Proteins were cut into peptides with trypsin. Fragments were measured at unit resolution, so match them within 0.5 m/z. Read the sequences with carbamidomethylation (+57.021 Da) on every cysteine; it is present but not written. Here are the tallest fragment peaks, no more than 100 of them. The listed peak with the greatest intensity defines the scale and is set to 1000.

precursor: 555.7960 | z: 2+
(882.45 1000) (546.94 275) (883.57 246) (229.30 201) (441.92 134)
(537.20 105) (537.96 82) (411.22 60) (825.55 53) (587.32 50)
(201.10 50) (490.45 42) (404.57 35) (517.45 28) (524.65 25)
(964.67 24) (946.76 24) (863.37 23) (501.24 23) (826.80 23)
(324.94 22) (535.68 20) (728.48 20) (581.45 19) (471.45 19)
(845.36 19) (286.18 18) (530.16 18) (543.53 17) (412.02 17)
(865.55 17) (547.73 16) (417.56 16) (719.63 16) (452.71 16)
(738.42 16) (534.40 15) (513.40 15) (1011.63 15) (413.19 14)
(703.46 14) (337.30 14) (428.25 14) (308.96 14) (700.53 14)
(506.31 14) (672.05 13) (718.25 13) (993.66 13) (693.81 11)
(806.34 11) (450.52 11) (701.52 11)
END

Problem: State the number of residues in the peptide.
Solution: Number of residues: 10.

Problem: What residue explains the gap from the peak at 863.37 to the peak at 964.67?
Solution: Observed difference: 101.30. Matching residue: threonine (T). Residue mass: 101.05.

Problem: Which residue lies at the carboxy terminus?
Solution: Lysine [K].

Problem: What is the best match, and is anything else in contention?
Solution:
- VEGPFGLYTK (confidence 99%)

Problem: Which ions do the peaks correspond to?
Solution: y3 (411.22), y7 (825.55), y8 (882.45), y8++ (441.92), b2 (229.30), b6 (587.32), b8 (863.37), b9 (964.67), a2 (201.10), precursor-H2O++ (546.94), y3 iso1 (412.02), y8 iso1 (883.57)

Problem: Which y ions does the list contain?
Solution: y3, y7 and y8.

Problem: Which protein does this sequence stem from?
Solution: Uncharacterized protein (M408DRAFT_66421, A0A0C2WX76), residues 14 to 23.